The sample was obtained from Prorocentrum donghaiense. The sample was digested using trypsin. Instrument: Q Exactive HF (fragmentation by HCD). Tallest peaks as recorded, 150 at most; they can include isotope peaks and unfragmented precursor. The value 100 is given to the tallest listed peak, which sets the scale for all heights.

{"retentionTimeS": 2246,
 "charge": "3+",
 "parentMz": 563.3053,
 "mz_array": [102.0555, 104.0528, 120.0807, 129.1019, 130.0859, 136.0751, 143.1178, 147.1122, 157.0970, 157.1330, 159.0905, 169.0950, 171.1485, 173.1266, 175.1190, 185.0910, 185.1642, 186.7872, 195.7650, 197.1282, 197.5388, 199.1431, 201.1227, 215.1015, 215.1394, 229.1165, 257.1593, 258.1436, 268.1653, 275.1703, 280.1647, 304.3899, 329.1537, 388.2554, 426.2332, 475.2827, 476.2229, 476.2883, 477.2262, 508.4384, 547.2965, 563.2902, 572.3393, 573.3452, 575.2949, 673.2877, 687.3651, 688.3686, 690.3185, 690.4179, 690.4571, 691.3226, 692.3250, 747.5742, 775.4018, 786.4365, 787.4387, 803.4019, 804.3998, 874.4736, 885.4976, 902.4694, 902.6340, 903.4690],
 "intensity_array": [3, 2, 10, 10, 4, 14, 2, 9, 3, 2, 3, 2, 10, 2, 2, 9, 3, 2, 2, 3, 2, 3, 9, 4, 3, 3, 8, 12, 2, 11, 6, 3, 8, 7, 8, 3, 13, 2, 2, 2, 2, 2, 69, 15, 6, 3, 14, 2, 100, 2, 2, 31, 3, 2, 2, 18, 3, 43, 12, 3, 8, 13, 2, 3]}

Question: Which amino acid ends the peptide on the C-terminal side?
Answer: The residue is lysine (K).

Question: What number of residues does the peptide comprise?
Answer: Residues: 15.

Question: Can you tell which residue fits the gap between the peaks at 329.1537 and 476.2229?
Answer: The gap amounts to 147.0692; the matching residue is phenylalanine (F) at residue mass 147.0684.

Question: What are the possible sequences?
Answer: RGDFVDIVVDPSIQK
Confidence: 99%

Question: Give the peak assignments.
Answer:
- Imm-F, 120.0807
- y1-H2O, 129.1019
- y1-NH3, 130.0859
- y1, 147.1122
- internal PS-CO, 157.0970
- internal VV-CO, 171.1485
- internal SI-CO, 173.1266
- internal PS, 185.0910
- internal VV, 199.1431
- internal SI, 201.1227
- internal VD, 215.1015
- internal DI, 229.1165
- y2-H2O, 257.1593
- y2-NH3, 258.1436
- y2, 275.1703
- b3, 329.1537
- y3, 388.2554
- internal PSIQ, 426.2332
- y4, 475.2827
- b4, 476.2229
- y4 iso1, 476.2883
- b4 iso1, 477.2262
- a5, 547.2965
- y5, 572.3393
- y5 iso1, 573.3452
- b5, 575.2949
- b6-NH3, 673.2877
- y6, 687.3651
- y6 iso1, 688.3686
- b6, 690.3185
- b6 iso1, 691.3226
- b6 iso2, 692.3250
- a7, 775.4018
- y7, 786.4365
- y7 iso1, 787.4387
- b7, 803.4019
- b7 iso1, 804.3998
- a8, 874.4736
- y8, 885.4976
- b8, 902.4694
- b8 iso1, 903.4690